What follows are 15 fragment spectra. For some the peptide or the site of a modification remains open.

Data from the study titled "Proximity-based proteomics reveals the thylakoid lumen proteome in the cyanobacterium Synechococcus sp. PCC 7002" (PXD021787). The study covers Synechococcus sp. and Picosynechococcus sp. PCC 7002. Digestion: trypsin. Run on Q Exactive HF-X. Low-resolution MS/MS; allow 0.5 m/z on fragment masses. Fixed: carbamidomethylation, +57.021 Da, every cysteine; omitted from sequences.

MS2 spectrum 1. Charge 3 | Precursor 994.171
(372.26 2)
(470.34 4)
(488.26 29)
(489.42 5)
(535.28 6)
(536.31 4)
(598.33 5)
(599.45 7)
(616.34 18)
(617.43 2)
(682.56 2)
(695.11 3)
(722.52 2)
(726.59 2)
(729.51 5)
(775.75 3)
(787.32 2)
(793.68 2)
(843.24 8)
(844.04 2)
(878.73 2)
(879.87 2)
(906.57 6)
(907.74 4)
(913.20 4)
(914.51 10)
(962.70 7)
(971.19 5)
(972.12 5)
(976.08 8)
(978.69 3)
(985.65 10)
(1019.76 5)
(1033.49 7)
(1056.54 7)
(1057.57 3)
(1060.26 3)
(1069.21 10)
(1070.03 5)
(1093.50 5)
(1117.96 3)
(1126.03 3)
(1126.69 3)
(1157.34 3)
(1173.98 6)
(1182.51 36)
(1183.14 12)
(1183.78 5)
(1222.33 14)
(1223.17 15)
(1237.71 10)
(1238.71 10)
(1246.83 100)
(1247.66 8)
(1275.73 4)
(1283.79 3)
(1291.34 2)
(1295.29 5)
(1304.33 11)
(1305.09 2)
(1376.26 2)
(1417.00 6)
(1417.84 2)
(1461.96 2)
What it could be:
1) FGQHWLTDQQILDEIVAAANLQPTDR as its M+1 isotope 90%
Interpreted peaks: 488.26 [y4+]; 616.34 [y5+]; 729.51 [y6+]; 914.51 [y8+]; 985.65 [y9+]; 1056.54 [y10+]; 913.20 [b15++]; 962.70 [b16++]; 1033.49 [b18++]; 1069.21 [b19++]; 1126.03 [b20++]; 1182.51 [b21++]; 1246.83 [b22++]; 1295.29 [b23++]; 598.33 [y5-H2O+]; 1237.71 [b22-H2O++]; 489.42 [y4+ isotope]; 617.43 [y5+ isotope]; 1057.57 [y10+ isotope]

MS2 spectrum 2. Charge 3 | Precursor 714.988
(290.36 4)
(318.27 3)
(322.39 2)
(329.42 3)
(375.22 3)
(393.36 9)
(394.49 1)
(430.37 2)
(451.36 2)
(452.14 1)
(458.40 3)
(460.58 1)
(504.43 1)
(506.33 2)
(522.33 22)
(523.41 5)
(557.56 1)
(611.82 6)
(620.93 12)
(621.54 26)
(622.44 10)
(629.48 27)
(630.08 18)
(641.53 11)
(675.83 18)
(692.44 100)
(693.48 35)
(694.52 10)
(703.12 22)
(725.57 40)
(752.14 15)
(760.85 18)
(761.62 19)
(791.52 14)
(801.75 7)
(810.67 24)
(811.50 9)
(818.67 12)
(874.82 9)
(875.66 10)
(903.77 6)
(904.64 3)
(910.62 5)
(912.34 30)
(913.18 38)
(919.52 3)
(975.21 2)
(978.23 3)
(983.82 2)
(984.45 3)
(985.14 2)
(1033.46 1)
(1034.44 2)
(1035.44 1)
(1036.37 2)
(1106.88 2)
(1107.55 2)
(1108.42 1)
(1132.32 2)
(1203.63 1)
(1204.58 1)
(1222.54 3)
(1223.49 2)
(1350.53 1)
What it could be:
1) WMGMGEKDTADQVAVEAM[Oxidation]R as its M+2 isotope 99%
Interpreted peaks: 322.39 [y2+]; 393.36 [y3+]; 522.33 [y4+]; 621.54 [y5+]; 791.52 [y7+]; 919.52 [y8+]; 1034.44 [y9+]; 818.67 [y15++]; 912.34 [y17++]; 978.23 [y18++]; 318.27 [b2+]; 375.22 [b3+]; 506.33 [b4+]; 1036.37 [b9+]; 1107.55 [b10+]; 1222.54 [b11+]; 611.82 [b11++]; 675.83 [b12++]; 760.85 [b14++]; 810.67 [b15++]; 910.62 [b17++]; 752.14 [b14-H2O++]; 290.36 [a2+]; 692.44 [y6+ or b6+]; 725.57 [y13++ or b13++]; 874.82 [b16++ or y16-H2O++]; 394.49 [y3+ isotope]; 523.41 [y4+ isotope]; 622.44 [y5+ isotope]; 1035.44 [y9+ isotope]; 1108.42 [b10+ isotope]; 1223.49 [b11+ isotope]

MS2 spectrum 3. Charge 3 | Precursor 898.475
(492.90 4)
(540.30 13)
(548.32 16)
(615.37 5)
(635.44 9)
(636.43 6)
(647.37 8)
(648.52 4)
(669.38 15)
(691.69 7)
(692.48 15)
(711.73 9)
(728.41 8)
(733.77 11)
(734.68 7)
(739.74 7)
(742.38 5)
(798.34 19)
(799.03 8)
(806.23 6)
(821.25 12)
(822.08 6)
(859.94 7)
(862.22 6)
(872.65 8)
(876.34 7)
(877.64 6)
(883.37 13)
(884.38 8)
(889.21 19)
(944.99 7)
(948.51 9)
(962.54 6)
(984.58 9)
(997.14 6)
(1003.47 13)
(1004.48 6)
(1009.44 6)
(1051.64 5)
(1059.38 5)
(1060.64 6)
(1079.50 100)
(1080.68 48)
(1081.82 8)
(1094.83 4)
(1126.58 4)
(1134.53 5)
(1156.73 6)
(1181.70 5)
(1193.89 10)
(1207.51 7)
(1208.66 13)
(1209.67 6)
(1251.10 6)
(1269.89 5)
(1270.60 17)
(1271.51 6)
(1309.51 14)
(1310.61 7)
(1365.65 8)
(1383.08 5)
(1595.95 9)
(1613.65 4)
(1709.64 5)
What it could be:
1) TIVETALDQSLVITEPVTIYEAMR as its M+1 isotope 90%
Interpreted peaks: 669.38 [y5+]; 883.37 [y7+]; 1079.50 [y9+]; 540.30 [y9++]; 1208.66 [y10+]; 1309.51 [y11+]; 711.73 [y12++]; 615.37 [b6+]; 728.41 [b7+]; 1270.60 [b12+]; 692.48 [b13++]; 1193.89 [b22++]; 733.77 [b14-H2O++]; 798.34 [b15-H2O++]; 1003.47 [b19-H2O++]; 884.38 [y7+ isotope]; 1080.68 [y9+ isotope]; 1209.67 [y10+ isotope]; 1271.51 [b12+ isotope]; 1310.61 [y11+ isotope]

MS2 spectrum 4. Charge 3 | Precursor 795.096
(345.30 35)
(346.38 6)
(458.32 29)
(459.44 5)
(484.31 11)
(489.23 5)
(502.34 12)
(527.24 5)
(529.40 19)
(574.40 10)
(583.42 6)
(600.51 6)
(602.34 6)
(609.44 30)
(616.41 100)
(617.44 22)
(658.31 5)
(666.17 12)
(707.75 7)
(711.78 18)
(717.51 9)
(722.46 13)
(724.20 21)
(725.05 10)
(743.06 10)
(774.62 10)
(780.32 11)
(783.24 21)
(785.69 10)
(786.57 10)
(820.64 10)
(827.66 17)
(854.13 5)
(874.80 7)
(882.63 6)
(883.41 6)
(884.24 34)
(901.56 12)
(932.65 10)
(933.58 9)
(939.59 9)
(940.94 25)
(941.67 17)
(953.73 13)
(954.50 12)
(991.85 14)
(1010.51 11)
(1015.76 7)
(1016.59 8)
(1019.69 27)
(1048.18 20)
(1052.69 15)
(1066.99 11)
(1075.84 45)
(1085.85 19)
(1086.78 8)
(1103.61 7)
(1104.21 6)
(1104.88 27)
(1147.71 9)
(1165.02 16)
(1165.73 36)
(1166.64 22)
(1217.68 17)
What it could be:
1) MTPATPLNLLISNDDGISALGIR as its M+1 isotope 99%
Interpreted peaks: 345.30 [y3+]; 458.32 [y4+]; 529.40 [y5+]; 616.41 [y6+]; 786.57 [y8+]; 901.56 [y9+]; 1016.59 [y10+]; 1217.68 [y12+]; 609.44 [y12++]; 666.17 [y13++]; 722.46 [y14++]; 940.94 [y18++]; 991.85 [y19++]; 1075.84 [y21++]; 502.34 [b5+]; 939.59 [b9+]; 1052.69 [b10+]; 1165.73 [b11+]; 583.42 [b11++]; 827.66 [b16++]; 884.24 [b17++]; 1019.69 [b20++]; 1048.18 [b21++]; 1104.88 [b22++]; 600.51 [y12-H2O++]; 484.31 [b5-H2O+]; 1147.71 [b11-H2O+]; 574.40 [b11-H2O++]; 459.44 [y4+ isotope]; 617.44 [y6+ isotope]; 1166.64 [b11+ isotope]

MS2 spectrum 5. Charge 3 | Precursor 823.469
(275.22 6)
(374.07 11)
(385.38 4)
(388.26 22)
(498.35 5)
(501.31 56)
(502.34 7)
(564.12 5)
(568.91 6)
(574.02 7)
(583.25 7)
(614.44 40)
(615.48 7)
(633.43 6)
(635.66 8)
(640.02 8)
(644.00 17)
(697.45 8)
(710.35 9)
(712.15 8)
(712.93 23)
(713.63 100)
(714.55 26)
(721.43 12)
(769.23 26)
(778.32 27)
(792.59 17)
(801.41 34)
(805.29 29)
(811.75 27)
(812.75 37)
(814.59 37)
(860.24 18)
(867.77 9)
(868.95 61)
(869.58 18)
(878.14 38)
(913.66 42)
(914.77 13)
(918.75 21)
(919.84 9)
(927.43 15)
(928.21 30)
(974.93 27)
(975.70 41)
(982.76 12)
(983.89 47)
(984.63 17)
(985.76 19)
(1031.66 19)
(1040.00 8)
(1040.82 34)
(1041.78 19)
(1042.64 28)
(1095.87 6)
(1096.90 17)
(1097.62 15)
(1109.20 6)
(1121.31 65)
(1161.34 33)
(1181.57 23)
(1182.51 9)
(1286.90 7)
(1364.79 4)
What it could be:
1) LLGTIDRPNSNPFESIVLLIQK as its M+1 isotope 99%
Interpreted peaks: 275.22 [y2+]; 388.26 [y3+]; 501.31 [y4+]; 614.44 [y5+]; 913.66 [y8+]; 1042.64 [y9+]; 1286.90 [y11+]; 644.00 [y11++]; 801.41 [y14++]; 928.21 [y16++]; 985.76 [y17++]; 1121.31 [y20++]; 498.35 [b5+]; 1181.57 [b11+]; 640.02 [b12++]; 778.32 [b14++]; 878.14 [b16++]; 927.43 [b17++]; 983.89 [b18++]; 1040.82 [b19++]; 1097.62 [b20++]; 1161.34 [b21++]; 792.59 [y14-H2O++]; 868.95 [b16-H2O++]; 974.93 [b18-H2O++]; 1031.66 [b19-H2O++]; 713.63 [y6+ or b13++]; 502.34 [y4+ isotope]; 615.48 [y5+ isotope]; 914.77 [y8+ isotope]; 1182.51 [b11+ isotope]

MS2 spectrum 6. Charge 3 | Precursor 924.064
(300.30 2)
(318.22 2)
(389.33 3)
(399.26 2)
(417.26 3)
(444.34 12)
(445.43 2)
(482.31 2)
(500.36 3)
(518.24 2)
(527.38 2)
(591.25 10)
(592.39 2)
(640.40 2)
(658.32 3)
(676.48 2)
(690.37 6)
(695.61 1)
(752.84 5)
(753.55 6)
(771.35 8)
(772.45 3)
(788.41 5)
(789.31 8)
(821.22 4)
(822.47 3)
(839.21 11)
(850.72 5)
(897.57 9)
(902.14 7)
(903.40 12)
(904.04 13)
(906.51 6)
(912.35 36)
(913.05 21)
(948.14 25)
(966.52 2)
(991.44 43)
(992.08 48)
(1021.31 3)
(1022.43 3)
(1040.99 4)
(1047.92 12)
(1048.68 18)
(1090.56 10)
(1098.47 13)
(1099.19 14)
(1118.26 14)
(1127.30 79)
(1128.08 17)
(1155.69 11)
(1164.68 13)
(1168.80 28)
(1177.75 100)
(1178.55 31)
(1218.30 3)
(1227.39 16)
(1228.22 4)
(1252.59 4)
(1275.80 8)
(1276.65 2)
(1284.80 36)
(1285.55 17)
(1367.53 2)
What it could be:
1) TTDVTGTISAFTADDGSSAEMVM[Oxidation]PGDR + a sodium ion in place of a proton (+21.982 Da) (site open) 90%
Interpreted peaks: 444.34 [y4+]; 591.25 [y5+]; 690.37 [y6+]; 821.22 [y7+]; 1021.31 [y9+]; 1252.59 [y12+]; 752.84 [y14++]; 839.21 [y16++]; 912.35 [y17++]; 948.14 [y18++]; 991.44 [y19++]; 1047.92 [y20++]; 1098.47 [y21++]; 1127.30 [y22++]; 1177.75 [y23++]; 1227.39 [y24++]; 1284.80 [y25++]; 318.22 [b3+]; 417.26 [b4+]; 518.24 [b5+]; 789.31 [b8+]; 1040.99 [b21++]; 903.40 [y17-H2O++]; 1275.80 [y25-H2O++]; 500.36 [b5-H2O+]; 658.32 [b7-H2O+]; 771.35 [b8-H2O+]; 902.14 [b19-H2O++]; 966.52 [b20-H2O++]; 1090.56 [b22++ or y10-H2O+]; 1168.80 [y23-H2O++ or y23-NH3++]; 445.43 [y4+ isotope]; 592.39 [y5+ isotope]; 772.45 [b8-H2O+ isotope]

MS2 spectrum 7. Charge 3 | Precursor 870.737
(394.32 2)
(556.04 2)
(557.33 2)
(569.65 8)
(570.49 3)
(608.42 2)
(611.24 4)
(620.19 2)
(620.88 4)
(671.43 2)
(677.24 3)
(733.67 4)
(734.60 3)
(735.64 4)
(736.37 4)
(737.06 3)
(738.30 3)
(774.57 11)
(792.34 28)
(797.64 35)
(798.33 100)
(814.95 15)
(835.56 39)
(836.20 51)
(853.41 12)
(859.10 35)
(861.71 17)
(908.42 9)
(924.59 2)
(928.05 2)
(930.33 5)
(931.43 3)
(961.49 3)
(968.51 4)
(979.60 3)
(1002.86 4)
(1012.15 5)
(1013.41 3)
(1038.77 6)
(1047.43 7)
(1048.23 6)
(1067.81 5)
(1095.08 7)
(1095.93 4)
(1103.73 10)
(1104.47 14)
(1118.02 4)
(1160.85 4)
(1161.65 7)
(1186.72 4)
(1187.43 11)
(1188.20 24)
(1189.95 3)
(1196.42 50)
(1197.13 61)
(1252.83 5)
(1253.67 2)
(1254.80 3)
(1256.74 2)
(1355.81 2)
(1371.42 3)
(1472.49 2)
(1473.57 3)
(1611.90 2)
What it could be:
1) ANHGLTGDAATETNN[Deamidated]YIDYAINALS 70%
2) ANHGLTGDAATETN[Deamidated]NYIDYAINALS 25%
These differ only in where the modification sits.
Interpreted peaks, assuming the first: 979.60 [y9+]; 908.42 [b10+]; 930.33 [b18++]; 1012.15 [b19++]; 1047.43 [b20++]; 1104.47 [b21++]; 1196.42 [b23++]; 961.49 [y9-H2O+]; 792.34 [y14-H2O++]; 1187.43 [b23-H2O++]

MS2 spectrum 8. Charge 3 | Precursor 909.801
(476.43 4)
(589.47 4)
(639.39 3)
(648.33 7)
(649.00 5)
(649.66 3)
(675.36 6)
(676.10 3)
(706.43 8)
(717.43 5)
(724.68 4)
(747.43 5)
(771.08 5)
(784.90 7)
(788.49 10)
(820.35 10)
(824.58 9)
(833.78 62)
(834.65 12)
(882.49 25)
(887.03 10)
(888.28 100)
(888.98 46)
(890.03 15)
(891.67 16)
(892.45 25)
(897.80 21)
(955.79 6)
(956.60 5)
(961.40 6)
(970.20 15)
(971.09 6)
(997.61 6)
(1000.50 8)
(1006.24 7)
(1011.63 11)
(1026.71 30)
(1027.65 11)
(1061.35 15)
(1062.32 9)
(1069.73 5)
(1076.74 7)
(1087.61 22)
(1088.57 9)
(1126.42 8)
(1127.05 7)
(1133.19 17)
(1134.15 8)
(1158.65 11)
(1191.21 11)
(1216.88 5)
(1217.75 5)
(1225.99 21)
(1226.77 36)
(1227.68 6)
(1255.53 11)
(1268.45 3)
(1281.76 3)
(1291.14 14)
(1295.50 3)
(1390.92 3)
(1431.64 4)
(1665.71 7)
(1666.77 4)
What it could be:
1) M[Oxidation]QGKN[Deamidated]VLCLPGTDHASIAVQSILEK as its M+1 isotope 60%
2) M[Oxidation]Q[Deamidated]GKNVLCLPGTDHASIAVQSILEK as its M+1 isotope 30%
Interpreted peaks, assuming the first: 589.47 [y5+]; 717.43 [y6+]; 1000.50 [y9+]; 1087.61 [y10+]; 648.33 [y12++]; 1665.71 [y16+]; 833.78 [y16++]; 970.20 [y18++]; 1026.71 [y19++]; 675.36 [b6+]; 788.49 [b7+]; 1061.35 [b9+]; 1431.64 [b13+]; 820.35 [b15++]; 1291.14 [b24++]; 639.39 [y12-H2O++]; 747.43 [y14-H2O++]; 824.58 [y16-H2O++]; 1158.65 [y11+ or b10+]; 1225.99 [y23++ or b23++]; 1062.32 [b9+ isotope]; 1088.57 [y10+ isotope]; 1666.77 [y16+ isotope]

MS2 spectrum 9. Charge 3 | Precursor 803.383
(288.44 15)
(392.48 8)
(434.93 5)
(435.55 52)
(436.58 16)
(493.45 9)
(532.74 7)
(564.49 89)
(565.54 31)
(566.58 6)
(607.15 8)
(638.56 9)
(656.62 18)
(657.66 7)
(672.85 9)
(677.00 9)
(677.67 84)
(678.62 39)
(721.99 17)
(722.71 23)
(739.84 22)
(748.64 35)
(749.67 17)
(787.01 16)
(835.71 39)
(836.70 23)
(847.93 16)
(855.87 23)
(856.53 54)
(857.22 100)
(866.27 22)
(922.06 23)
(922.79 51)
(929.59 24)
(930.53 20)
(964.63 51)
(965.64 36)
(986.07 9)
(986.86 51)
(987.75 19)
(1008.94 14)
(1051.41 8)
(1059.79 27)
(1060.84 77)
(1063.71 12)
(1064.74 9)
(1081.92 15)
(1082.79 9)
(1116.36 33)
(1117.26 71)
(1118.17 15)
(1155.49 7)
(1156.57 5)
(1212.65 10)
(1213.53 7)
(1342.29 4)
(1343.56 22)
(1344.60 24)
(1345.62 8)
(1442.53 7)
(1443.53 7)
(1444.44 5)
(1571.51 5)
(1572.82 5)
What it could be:
1) MLFTYGDTPEGMVESALEFIR as its M+2 isotope 99%
Interpreted peaks: 288.44 [y2+]; 435.55 [y3+]; 564.49 [y4+]; 677.67 [y5+]; 748.64 [y6+]; 835.71 [y7+]; 964.63 [y8+]; 1063.71 [y9+]; 532.74 [y9++]; 739.84 [y13++]; 1081.92 [y19++]; 392.48 [b3+]; 493.45 [b4+]; 656.62 [b5+]; 929.59 [b8+]; 1155.49 [b10+]; 1212.65 [b11+]; 607.15 [b11++]; 1343.56 [b12+]; 721.99 [b13++]; 922.06 [b17++]; 986.86 [b18++]; 638.56 [b5-H2O+]; 856.53 [b16-H2O++]; 1051.41 [b19-H2O++]; 436.58 [y3+ isotope]; 565.54 [y4+ isotope]; 657.66 [b5+ isotope]; 678.62 [y5+ isotope]; 749.67 [y6+ isotope]; 836.70 [y7+ isotope]; 965.64 [y8+ isotope]; 1064.74 [y9+ isotope]; 1156.57 [b10+ isotope]; 1213.53 [b11+ isotope]

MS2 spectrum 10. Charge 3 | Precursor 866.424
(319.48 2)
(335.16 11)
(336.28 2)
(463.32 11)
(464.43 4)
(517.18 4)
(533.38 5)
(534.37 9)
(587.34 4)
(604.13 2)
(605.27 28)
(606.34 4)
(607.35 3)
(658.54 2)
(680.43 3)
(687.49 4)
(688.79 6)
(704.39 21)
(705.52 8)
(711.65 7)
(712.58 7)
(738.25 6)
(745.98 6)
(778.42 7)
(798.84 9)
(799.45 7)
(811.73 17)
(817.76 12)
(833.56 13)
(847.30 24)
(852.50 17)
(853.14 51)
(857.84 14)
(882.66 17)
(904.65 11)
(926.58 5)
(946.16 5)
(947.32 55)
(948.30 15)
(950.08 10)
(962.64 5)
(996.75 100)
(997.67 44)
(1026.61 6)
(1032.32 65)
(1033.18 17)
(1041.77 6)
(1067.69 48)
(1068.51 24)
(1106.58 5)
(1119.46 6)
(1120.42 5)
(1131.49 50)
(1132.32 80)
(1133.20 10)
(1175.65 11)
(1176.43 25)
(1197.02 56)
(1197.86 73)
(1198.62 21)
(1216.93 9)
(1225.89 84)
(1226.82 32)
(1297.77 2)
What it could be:
1) FVLGEGIEKKEEDFAAEVAAQMGQ as its M+1 isotope 99%
Interpreted peaks: 335.16 [y3+]; 463.32 [y4+]; 534.37 [y5+]; 605.27 [y6+]; 704.39 [y7+]; 833.56 [y8+]; 904.65 [y9+]; 1175.65 [y22++]; 680.43 [b12++]; 738.25 [b13++]; 847.30 [b15++]; 882.66 [b16++]; 947.32 [b17++]; 996.75 [b18++]; 1032.32 [b19++]; 1067.69 [b20++]; 1131.49 [b21++]; 1197.02 [b22++]; 798.84 [b22+++]; 1225.89 [b23++]; 517.18 [y5-NH3+]; 587.34 [y6-H2O+]; 464.43 [y4+ isotope]; 606.34 [y6+ isotope]; 705.52 [y7+ isotope]

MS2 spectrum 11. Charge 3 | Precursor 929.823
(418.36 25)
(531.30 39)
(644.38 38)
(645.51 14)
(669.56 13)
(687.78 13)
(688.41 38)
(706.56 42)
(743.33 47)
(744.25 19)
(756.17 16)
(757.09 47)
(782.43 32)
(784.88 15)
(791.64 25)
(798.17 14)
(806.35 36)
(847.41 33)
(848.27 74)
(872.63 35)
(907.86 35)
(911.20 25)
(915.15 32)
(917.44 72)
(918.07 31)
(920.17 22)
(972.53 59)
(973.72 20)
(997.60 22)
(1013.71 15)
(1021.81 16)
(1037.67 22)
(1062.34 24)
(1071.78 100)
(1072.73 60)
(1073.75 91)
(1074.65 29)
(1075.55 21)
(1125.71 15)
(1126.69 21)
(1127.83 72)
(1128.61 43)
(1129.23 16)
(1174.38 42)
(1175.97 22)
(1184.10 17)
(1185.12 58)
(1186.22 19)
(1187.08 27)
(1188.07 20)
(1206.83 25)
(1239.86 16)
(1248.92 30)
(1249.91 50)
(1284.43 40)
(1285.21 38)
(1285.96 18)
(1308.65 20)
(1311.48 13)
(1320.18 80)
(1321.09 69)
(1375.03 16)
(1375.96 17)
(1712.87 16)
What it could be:
1) LNM[Oxidation]PDTPVIEGDITSITTQVILEAAK as its M+2 isotope 98%
Interpreted peaks: 418.36 [y4+]; 531.30 [y5+]; 644.38 [y6+]; 743.33 [y7+]; 972.53 [y9+]; 1073.75 [y10+]; 687.78 [y13++]; 997.60 [b9+]; 1126.69 [b10+]; 706.56 [b13++]; 757.09 [b14++]; 1712.87 [b16+]; 907.86 [b17++]; 1021.81 [b19++]; 1071.78 [b20++]; 1127.83 [b21++]; 1284.43 [b24++]; 1320.18 [b25++]; 791.64 [b15-H2O++]; 645.51 [y6+ isotope]; 744.25 [y7+ isotope]; 973.72 [y9+ isotope]; 1074.65 [y10+ isotope]

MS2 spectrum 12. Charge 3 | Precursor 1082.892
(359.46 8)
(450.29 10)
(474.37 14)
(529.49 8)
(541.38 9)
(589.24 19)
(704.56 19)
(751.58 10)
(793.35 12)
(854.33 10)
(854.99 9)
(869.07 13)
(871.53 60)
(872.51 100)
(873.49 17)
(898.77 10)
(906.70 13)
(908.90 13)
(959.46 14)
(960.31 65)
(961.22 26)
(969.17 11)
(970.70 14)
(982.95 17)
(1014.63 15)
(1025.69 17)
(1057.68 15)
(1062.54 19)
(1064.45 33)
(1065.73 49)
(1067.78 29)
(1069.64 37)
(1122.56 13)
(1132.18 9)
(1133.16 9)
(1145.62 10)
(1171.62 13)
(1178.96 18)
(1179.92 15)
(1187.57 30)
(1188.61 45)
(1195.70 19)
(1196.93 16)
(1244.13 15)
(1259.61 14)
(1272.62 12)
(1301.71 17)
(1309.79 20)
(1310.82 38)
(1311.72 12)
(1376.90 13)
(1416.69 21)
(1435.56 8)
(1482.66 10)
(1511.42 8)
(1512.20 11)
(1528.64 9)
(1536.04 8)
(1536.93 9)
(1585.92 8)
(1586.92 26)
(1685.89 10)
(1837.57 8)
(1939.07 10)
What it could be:
1) LGIPIVSLLDTNCDPQTVDLPIPAN[Deamidated]DDAIR 50%
2) LGIPIVSLLDTN[Deamidated]CDPQTVDLPIPANDDAIR 5%
3) LGIPIVSLLDTNCDPQ[Deamidated]TVDLPIPANDDAIR 5%
4) something else 40%
These differ only in where the modification sits.
Interpreted peaks, assuming the first: 359.46 [y3+]; 474.37 [y4+]; 589.24 [y5+]; 704.56 [y6+]; 872.51 [y8+]; 1195.70 [y11+]; 1310.82 [y12+]; 1482.66 [y27++]; 906.70 [b9+]; 969.17 [b18++]; 1188.61 [b22++]; 1272.62 [b24++]; 1536.93 [b29++]; 960.31 [b18-H2O++]; 1122.56 [b11+ or b21-H2O++]; 873.49 [y8+ isotope]; 1311.72 [y12+ isotope]

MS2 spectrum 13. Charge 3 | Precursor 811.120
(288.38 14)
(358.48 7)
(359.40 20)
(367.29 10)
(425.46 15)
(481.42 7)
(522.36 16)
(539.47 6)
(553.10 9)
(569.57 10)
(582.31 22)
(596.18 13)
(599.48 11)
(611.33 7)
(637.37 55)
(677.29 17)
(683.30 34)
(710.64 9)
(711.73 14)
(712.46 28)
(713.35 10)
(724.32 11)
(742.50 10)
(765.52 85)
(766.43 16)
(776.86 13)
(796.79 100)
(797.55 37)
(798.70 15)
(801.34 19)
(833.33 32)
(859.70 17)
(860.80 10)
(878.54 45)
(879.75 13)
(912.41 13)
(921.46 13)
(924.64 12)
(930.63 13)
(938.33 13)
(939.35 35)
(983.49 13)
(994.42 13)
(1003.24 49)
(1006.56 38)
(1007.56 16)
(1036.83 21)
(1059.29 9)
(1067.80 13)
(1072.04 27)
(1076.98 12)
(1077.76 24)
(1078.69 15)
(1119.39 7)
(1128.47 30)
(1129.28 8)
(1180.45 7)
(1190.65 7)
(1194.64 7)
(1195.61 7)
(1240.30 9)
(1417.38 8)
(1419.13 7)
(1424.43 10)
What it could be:
1) LMLLQIVTAEQLAQLQDYALR as its M+1 isotope 99%
Interpreted peaks: 288.38 [y2+]; 359.40 [y3+]; 522.36 [y4+]; 637.37 [y5+]; 765.52 [y6+]; 878.54 [y7+]; 1006.56 [y8+]; 1077.76 [y9+]; 539.47 [y9++]; 1190.65 [y10+]; 596.18 [y10++]; 724.32 [y12++]; 599.48 [b5+]; 712.46 [b6+]; 776.86 [b14++]; 833.33 [b15++]; 1036.83 [b18++]; 1072.04 [b19++]; 582.31 [b5-NH3+]; 713.35 [b6+ isotope]; 766.43 [y6+ isotope]; 1007.56 [y8+ isotope]; 1078.69 [y9+ isotope]

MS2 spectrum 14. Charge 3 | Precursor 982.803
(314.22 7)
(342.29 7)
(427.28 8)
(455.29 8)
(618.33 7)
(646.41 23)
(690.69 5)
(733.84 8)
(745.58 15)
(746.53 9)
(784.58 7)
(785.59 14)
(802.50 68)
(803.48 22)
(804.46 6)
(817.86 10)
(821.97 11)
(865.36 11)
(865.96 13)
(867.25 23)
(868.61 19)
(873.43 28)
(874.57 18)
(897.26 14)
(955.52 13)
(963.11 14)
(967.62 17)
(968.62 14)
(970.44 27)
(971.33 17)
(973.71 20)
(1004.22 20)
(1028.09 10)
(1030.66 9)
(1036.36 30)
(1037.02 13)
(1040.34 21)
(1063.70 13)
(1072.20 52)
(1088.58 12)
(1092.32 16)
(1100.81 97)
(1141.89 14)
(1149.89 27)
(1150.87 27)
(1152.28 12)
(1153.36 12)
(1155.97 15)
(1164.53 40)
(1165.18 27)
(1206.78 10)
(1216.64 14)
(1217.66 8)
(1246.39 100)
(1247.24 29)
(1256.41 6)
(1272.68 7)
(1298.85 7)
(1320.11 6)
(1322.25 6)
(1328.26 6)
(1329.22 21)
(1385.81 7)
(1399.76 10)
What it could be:
1) MVTYCLVAGGTGPMDEYLIAGVDEINR as its M+2 isotope 90%
Interpreted peaks: 646.41 [y5+]; 802.50 [y7+]; 873.43 [y8+]; 1004.22 [y19++]; 867.25 [b7+]; 1072.20 [b20++]; 1100.81 [b21++]; 1385.81 [b26++]; 784.58 [y7-H2O+]; 1030.66 [y20-H2O++]; 314.22 [b3-H2O+]; 745.58 [y6+ or y13-NH3++]; 803.48 [y7+ isotope]; 874.57 [y8+ isotope]

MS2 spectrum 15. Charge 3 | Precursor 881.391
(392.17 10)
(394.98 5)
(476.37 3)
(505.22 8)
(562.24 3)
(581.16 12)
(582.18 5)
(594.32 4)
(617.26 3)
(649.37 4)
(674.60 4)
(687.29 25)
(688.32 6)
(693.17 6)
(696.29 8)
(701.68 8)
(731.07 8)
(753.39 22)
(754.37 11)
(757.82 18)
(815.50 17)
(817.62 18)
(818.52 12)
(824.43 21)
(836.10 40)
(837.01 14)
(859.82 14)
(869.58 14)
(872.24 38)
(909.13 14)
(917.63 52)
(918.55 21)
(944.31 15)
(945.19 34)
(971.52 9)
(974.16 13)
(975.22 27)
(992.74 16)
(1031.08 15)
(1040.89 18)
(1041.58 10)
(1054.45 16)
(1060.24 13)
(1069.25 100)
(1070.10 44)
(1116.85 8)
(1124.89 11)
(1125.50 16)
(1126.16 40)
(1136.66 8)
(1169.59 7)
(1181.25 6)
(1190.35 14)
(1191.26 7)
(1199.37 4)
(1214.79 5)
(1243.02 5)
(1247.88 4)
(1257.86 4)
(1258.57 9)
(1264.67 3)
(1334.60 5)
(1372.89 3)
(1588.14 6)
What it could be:
1) M[Oxidation]DELGMDYPLHLGVTEAGDGEYGR as its M+1 isotope 99%
Interpreted peaks: 581.16 [y5+]; 696.29 [y6+]; 753.39 [y7+]; 824.43 [y8+]; 1054.45 [y10+]; 731.07 [y14++]; 836.10 [y16++]; 917.63 [y17++]; 975.22 [y18++]; 1040.89 [y19++]; 1069.25 [y20++]; 1125.50 [y21++]; 1190.35 [y22++]; 1247.88 [y23++]; 392.17 [b3+]; 505.22 [b4+]; 562.24 [b5+]; 693.17 [b6+]; 971.52 [b8+]; 945.19 [b17++]; 1031.08 [b19++]; 1136.66 [y11-NH3+]; 582.18 [y5+ isotope]; 754.37 [y7+ isotope]